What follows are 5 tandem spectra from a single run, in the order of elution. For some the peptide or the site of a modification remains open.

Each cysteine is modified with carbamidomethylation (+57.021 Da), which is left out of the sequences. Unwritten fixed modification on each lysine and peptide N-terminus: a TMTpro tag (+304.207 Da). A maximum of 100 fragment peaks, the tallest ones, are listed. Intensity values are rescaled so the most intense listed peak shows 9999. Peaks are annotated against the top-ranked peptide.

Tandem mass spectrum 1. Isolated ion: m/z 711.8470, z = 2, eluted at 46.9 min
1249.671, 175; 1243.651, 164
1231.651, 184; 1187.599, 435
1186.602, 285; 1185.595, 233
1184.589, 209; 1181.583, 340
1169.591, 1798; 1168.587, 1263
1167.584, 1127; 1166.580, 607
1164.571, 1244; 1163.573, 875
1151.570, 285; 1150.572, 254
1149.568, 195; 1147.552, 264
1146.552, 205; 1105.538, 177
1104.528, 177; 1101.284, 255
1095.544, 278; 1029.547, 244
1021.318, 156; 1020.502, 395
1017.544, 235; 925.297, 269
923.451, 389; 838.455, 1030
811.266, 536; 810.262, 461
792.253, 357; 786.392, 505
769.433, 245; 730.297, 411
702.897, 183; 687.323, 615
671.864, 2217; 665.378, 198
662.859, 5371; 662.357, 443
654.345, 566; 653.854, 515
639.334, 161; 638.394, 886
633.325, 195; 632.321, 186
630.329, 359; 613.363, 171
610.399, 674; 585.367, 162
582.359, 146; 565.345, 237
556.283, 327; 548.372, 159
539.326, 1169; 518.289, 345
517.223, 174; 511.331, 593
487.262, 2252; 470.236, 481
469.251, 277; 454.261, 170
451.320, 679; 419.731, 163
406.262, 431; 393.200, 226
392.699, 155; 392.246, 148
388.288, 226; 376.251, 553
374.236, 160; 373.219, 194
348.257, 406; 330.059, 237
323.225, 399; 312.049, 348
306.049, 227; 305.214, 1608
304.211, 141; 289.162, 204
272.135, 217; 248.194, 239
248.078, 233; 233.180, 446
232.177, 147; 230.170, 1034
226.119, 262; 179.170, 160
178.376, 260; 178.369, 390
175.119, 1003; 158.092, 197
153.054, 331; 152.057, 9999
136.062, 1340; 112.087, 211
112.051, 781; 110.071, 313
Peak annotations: 175.119 [y(1) +R]; 289.162 [y(2) +N]; 487.262 [y(4) +PT]; 539.326 [b(2) +PH]; 638.394 [b(3) +V]; 769.433 [b(4) +M]; 158.092 [y(1)-NH3]; 272.135 [y(2)-NH3]; 469.251 [y(4)-H2O]; 470.236 [y(4)-NH3]; 556.283 [y(5)-H3PO4]; 687.323 [y(6)-H3PO4]; 786.392 [y(7)-H3PO4]; 923.451 [y(8)-H3PO4]; 838.455 [b(5)-H3PO4]; 419.731 [b(5)-H3PO4++]; 511.331 [a(2)]; 610.399 [a(3)]; 662.859 [p-H3PO4++]; 110.071 [H immonium]; 112.087 [R-NH3 immonium]; 305.214 [cleaved tag]
Call: PHVMS[+79.9663]PTNR (confidence 99%)
Mass error: -1.2 ppm
Explained intensity: 31%
Bond coverage: 6 of 8
Protein match: Arginine-glutamic acid dipeptide repeats protein (Rere, Q80TZ9)
Precursor neutral mass: 1421.679 Da

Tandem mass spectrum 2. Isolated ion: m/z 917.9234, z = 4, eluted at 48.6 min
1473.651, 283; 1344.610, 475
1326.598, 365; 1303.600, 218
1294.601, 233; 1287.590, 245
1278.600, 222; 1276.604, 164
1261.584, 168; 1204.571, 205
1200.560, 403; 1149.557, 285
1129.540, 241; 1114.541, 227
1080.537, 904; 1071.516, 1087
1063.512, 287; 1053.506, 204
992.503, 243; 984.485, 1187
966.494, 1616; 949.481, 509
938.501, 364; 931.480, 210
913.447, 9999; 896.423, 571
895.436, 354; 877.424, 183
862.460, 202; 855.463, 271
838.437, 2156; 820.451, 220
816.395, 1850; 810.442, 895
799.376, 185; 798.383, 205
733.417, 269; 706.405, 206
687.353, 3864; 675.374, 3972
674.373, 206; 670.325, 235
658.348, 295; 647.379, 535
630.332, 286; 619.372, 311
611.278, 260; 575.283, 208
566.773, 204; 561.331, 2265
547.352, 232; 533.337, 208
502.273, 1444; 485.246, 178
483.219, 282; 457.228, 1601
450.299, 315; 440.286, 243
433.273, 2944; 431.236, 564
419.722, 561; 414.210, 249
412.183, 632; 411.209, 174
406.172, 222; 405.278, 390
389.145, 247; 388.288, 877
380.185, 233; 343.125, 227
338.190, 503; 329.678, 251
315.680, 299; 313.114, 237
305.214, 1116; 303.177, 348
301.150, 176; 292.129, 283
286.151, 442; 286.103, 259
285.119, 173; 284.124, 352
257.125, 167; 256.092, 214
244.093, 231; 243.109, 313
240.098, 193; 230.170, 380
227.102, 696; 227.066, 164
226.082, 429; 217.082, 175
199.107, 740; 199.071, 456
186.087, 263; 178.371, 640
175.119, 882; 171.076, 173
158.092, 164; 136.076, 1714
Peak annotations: 175.119 [y(1) +R]; 303.177 [y(2) +Q]; 431.236 [y(3) +Q]; 502.273 [y(4) +A]; 630.332 [y(5) +Q]; 687.353 [y(6) +G]; 816.395 [y(7) +E]; 913.447 [y(8) +P]; 457.228 [y(8)++]; 984.485 [y(9) +A]; 1071.516 [y(10) +S]; 1200.560 [y(11) +E]; 1287.590 [y(12) +S]; 1344.610 [y(13) +G]; 1473.651 [y(14) +E]; 433.273 [b(1) +Q]; 561.331 [b(2) +Q]; 675.374 [b(3) +N]; 838.437 [b(4) +Y]; 966.494 [b(5) +Q]; 1080.537 [b(6) +N]; 158.092 [y(1)-NH3]; 286.151 [y(2)-NH3]; 414.210 [y(3)-NH3]; 485.246 [y(4)-NH3]; 670.325 [y(6)-NH3]; 798.383 [y(7)-H2O]; 895.436 [y(8)-H2O]; 896.423 [y(8)-NH3]; 1053.506 [y(10)-H2O]; 1326.598 [y(13)-H2O]; 658.348 [b(3)-NH3]; 1063.512 [b(6)-NH3]; 1149.557 [b(7)-H3PO4]; 1278.600 [b(8)-H3PO4]; 992.503 [b(12)-H3PO4++]; 405.278 [a(1)]; 533.337 [a(2)]; 647.379 [a(3)]; 810.442 [a(4)]; 938.501 [a(5)]; 186.087 [GQ internal]; 199.071 [ES-H2O internal]; 199.107 [PE-CO internal]; 217.082 [ES internal]; 226.082 [NE-H2O internal]; 227.102 [PE internal]; 243.109 [QN internal]; 244.093 [NE internal]; 257.125 [QQ internal]; 284.124 [PEG internal]; 292.129 [YQ internal]; 406.172 [QNY internal]; 412.183 [PEGQ internal]; 483.219 [PEGQA internal]; 547.352 [KN internal]; 611.278 [PEGQAQ internal]; 619.372 [GEK internal]; 706.405 [SGEK internal]; 733.417 [GEKN internal]; 136.076 [Y immonium]; 305.214 [cleaved tag]
Call: QQNYQNS[+79.9663]ESGEKNEGSESAPEGQAQQR (confidence 95%)
Mass error: +0.3 ppm
Explained intensity: 84%
Bond coverage: 20 of 26
Protein match: Y-box-binding protein 1 (Ybx1, P62960)
Precursor neutral mass: 3667.664 Da

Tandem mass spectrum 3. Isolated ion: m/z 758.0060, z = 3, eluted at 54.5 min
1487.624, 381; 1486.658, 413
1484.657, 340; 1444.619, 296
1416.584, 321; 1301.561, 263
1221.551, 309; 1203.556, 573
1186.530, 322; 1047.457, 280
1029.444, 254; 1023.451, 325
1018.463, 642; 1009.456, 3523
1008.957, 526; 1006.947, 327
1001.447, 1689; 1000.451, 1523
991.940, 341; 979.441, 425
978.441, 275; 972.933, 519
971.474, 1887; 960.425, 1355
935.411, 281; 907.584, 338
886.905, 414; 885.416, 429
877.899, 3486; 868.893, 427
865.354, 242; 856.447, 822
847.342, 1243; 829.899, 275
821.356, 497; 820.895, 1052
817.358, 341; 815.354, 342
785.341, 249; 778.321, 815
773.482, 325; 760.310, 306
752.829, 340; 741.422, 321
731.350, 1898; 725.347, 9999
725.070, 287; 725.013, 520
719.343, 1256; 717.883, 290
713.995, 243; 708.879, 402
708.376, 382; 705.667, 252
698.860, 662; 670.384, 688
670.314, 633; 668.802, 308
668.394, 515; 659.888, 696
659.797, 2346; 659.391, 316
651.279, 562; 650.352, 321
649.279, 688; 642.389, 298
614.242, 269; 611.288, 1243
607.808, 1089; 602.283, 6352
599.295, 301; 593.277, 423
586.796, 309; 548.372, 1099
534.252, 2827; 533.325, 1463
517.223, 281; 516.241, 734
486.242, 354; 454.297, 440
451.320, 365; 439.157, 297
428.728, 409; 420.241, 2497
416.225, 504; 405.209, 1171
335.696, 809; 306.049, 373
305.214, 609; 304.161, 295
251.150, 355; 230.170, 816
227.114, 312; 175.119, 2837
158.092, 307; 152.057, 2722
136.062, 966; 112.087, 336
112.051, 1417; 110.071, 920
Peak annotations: 175.119 [y(1) +R]; 304.161 [y(2) +E]; 405.209 [y(3) +T]; 534.252 [y(4) +E]; 649.279 [y(5) +D]; 778.321 [y(6) +E]; 651.279 [y(10)++]; 420.241 [b(1) +D]; 533.325 [b(2) +L]; 670.384 [b(3) +H]; 335.696 [b(3)++]; 741.422 [b(4) +A]; 856.447 [b(5) +D]; 428.728 [b(5)++]; 971.474 [b(6) +D]; 486.242 [b(6)++]; 607.808 [b(8)++ +SR]; 158.092 [y(1)-NH3]; 516.241 [y(4)-H2O]; 517.223 [y(4)-NH3]; 760.310 [y(6)-H2O]; 847.342 [y(7)-H3PO4]; 960.425 [y(8)-H3PO4]; 1203.556 [y(10)-H3PO4]; 602.283 [y(10)-H3PO4++]; 659.797 [y(11)-H3PO4++]; 752.829 [y(13)-H3PO4++]; 821.356 [y(14)-H3PO4++]; 877.899 [y(15)-H3PO4++]; 599.295 [b(8)-NH3++]; 698.860 [b(10)-H3PO4++]; 820.895 [b(12)-H3PO4++]; 885.416 [b(13)-H3PO4++]; 642.389 [a(3)]; 725.347 [p-H3PO4+++]; 251.150 [LH internal]; 439.157 [HADD internal]; 110.071 [H immonium]; 112.087 [R-NH3 immonium]; 305.214 [cleaved tag]
Call: DLHADDSRIS[+79.9663]EDETER (confidence 90%) or DLHADDS[+79.9663]RISEDETER (confidence 5%)
Mass error: -0.7 ppm
Explained intensity: 59%
Bond coverage: 13 of 15
Protein match: Apoptotic chromatin condensation inducer in the nucleus (Acin1, Q9JIX8)
Precursor neutral mass: 2270.996 Da

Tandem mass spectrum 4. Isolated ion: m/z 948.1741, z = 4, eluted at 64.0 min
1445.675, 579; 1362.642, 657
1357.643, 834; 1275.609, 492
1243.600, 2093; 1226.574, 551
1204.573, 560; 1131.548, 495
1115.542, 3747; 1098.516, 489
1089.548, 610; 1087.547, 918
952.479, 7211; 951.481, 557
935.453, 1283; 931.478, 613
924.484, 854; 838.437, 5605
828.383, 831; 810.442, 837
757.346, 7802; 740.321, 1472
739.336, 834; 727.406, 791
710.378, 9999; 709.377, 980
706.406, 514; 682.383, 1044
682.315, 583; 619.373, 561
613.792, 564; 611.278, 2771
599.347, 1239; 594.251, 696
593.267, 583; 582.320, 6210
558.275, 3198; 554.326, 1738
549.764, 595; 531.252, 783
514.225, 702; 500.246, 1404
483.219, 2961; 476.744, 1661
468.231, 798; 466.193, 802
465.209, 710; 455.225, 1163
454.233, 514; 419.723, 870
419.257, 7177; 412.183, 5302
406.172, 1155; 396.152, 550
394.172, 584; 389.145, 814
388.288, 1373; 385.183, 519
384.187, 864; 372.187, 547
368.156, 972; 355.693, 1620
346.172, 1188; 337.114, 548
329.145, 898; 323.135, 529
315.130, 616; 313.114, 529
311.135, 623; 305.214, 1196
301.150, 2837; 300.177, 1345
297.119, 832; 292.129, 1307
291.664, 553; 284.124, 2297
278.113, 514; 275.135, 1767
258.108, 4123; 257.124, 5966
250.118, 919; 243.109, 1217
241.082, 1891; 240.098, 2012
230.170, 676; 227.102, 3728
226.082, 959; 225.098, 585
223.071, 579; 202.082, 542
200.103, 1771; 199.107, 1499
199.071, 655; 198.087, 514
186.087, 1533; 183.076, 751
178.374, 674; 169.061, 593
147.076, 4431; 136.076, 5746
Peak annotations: 147.076 [y(1) +Q]; 275.135 [y(2) +Q]; 346.172 [y(3) +A]; 531.252 [y(5) +GQ]; 757.346 [y(7) +PE]; 828.383 [y(8) +A]; 419.257 [b(1) +N]; 582.320 [b(2) +Y]; 710.378 [b(3) +Q]; 838.437 [b(4) +Q]; 952.479 [b(5) +N]; 1115.542 [b(6) +Y]; 1243.600 [b(7) +Q]; 1357.643 [b(8) +N]; 257.124 [y(2)-H2O]; 258.108 [y(2)-NH3]; 329.145 [y(3)-NH3]; 514.225 [y(5)-NH3]; 739.336 [y(7)-H2O]; 740.321 [y(7)-NH3]; 935.453 [b(5)-NH3]; 1098.516 [b(6)-NH3]; 1226.574 [b(7)-NH3]; 554.326 [a(2)]; 682.383 [a(3)]; 810.442 [a(4)]; 924.484 [a(5)]; 1087.547 [a(6)]; 186.087 [GQ internal]; 199.107 [PE-CO internal]; 200.103 [QA internal]; 227.102 [PE internal]; 243.109 [QN internal]; 250.118 [NY-CO internal]; 278.113 [NY internal]; 284.124 [PEG internal]; 292.129 [YQ internal]; 297.119 [EGQ-H2O internal]; 315.130 [EGQ internal]; 385.183 [GQAQ internal]; 406.172 [QNY internal]; 412.183 [PEGQ internal]; 483.219 [PEGQA internal]; 611.278 [PEGQAQ internal]; 619.373 [GEK internal]; 706.406 [SGEK internal]; 136.076 [Y immonium]; 305.214 [cleaved tag]
Call: NYQQNYQNS[+79.9663]ESGEKNEGSESAPEGQAQQ (confidence 45%) or NYQQNYQNSESGEKNEGS[+79.9663]ESAPEGQAQQ (confidence 20%) or NYQQNYQNSESGEKNEGSES[+79.9663]APEGQAQQ (confidence 15%) or NYQQNYQNSES[+79.9663]GEKNEGSESAPEGQAQQ (confidence 15%)
Protein match: Y-box-binding protein 1 (Ybx1, P62960)
Precursor neutral mass: 3788.667 Da

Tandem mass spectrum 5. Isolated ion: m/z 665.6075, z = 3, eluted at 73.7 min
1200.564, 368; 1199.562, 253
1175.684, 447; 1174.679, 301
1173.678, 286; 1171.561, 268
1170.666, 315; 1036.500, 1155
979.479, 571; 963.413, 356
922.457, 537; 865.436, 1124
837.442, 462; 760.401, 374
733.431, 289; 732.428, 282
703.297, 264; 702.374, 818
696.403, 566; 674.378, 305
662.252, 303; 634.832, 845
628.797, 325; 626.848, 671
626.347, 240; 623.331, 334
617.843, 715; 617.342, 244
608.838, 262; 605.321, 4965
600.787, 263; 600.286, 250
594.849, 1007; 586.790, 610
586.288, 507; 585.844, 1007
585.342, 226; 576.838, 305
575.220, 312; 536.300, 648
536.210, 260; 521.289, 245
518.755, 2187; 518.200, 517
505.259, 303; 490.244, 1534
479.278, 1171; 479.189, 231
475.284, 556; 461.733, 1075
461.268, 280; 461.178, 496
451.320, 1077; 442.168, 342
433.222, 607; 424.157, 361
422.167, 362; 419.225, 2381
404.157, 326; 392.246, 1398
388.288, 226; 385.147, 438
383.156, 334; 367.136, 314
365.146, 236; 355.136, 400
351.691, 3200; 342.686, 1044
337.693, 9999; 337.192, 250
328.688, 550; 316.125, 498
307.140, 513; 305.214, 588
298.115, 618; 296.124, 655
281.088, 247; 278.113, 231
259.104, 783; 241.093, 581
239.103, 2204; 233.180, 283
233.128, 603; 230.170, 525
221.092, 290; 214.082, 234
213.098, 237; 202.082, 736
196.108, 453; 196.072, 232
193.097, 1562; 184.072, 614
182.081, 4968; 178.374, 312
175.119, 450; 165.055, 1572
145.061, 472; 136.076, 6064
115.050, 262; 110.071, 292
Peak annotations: 182.081 [y(1) +Y]; 239.103 [y(2) +G]; 296.124 [y(3) +G]; 383.156 [y(4) +S]; 392.246 [b(1) +S]; 479.278 [b(2) +S]; 536.300 [b(3) +G]; 703.297 [b(4) +S[+79.9663]]; 963.413 [b(6) +PY]; 221.092 [y(2)-H2O]; 278.113 [y(3)-H2O]; 365.146 [y(4)-H2O]; 422.167 [y(5)-H2O]; 479.189 [y(6)-H2O]; 536.210 [y(7)-H2O]; 461.268 [b(2)-H2O]; 605.321 [b(4)-H3PO4]; 702.374 [b(5)-H3PO4]; 865.436 [b(6)-H3PO4]; 922.457 [b(7)-H3PO4]; 979.479 [b(8)-H3PO4]; 1036.500 [b(9)-H3PO4]; 1199.562 [b(10)-H3PO4]; 184.072 [GSG-H2O internal]; 202.082 [GSG internal]; 259.104 [GSGG internal]; 136.076 [Y immonium]; 305.214 [cleaved tag]; 1200.564 [b(10)-H3PO4 M+1]
Call: SSGS[+79.9663]PYGGGYGSGGGSGGY (confidence 99%)
Mass error: -0.5 ppm
Explained intensity: 39%
Bond coverage: 9 of 18
Precursor neutral mass: 1993.801 Da

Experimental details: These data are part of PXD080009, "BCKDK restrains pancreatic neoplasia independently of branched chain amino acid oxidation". Sample: Mus musculus. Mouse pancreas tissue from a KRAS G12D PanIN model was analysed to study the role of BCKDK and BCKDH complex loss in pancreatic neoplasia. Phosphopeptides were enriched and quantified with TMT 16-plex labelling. The sample: material: pancreas tissue; extract: phosphopeptide enrichment (Fe-NTA). The proteins were cleaved with trypsin. The fragmentation method was HCD, and the measurements were made on Orbitrap Fusion Lumos.